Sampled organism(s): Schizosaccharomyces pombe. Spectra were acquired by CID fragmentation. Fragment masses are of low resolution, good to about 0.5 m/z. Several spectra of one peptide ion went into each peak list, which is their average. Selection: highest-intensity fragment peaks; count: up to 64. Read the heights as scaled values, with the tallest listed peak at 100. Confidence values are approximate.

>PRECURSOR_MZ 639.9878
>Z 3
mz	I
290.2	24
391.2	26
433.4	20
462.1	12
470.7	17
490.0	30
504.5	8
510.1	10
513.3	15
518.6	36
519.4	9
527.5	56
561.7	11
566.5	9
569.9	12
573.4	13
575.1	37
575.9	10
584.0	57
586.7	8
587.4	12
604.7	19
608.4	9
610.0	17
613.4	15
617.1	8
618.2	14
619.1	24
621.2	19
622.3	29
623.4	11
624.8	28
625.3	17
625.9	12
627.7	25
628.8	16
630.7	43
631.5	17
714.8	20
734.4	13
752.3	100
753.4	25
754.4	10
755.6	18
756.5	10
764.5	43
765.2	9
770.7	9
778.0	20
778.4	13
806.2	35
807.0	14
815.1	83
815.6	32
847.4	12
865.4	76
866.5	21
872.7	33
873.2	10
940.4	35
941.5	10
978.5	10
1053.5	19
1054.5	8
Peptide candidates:
1. LHQATNFGAILDM[Oxidation]VTDR: 0.99
Modified residues: oxidation on M13
Calculated mass: 1916.9414 Da
Explained intensity: 50%
Backbone bonds with an ion: 8 of 16
Protein: CDP-diacylglycerol--inositol 3-phosphatidyltransferase (pis1, Q10153)
Taxon: Schizosaccharomyces pombe
Order not fixed by the main ion series: L1-Q3, A4-A9, D12-M13
Annotation: 290.2 [y(2)] | 391.2 [y(3)] | 752.3 [y(6)] | 865.4 [y(7)] | 978.5 [y(8)] | 490.0 [y(8) 2+] | 770.7 [y(14) 2+] | 940.4 [b(9)] | 470.7 [b(9) 2+] | 1053.5 [b(10)] | 527.5 [b(10) 2+] | 584.0 [b(11) 2+] | 714.8 [b(13) 2+] | 764.5 [b(14) 2+] | 815.1 [b(15) 2+] | 872.7 [b(16) 2+] | 847.4 [y(7)-H2O] | 753.4 [y(6) 13C] | 866.5 [y(7) 13C] | 941.5 [b(9) 13C] | 1054.5 [b(10) 13C]